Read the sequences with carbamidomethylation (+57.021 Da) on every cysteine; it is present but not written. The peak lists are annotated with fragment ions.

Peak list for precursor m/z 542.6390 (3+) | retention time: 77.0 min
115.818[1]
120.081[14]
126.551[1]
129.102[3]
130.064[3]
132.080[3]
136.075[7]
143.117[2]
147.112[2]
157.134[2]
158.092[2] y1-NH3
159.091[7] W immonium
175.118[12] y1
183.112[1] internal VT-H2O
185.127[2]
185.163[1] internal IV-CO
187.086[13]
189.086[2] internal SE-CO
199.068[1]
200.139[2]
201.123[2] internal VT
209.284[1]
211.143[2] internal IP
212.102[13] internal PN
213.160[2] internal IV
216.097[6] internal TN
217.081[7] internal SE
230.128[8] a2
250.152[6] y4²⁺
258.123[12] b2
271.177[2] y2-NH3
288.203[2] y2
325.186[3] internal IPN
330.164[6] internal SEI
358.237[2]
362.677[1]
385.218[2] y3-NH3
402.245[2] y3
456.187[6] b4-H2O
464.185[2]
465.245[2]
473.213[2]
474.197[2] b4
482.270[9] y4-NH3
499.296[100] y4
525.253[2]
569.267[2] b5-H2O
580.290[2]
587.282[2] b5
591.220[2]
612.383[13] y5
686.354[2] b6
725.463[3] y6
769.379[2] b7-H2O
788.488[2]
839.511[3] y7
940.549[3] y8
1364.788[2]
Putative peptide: AWSEIVTNLIPNIR [high]
Mods: none
Formula: C74H120N20O21
Calculated mass: 1624.8937 Da
Share of listed intensity explained: 77%
Bond coverage: 11 of 13
Precursor neutral mass: 1624.895 Da

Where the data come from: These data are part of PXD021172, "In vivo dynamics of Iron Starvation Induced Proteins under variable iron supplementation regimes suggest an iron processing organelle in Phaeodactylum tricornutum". Organism(s): Phaeodactylum tricornutum. Sample conditions: material: cells. Cleavage enzyme: trypsin. Analysis was carried out on Q Exactive Plus.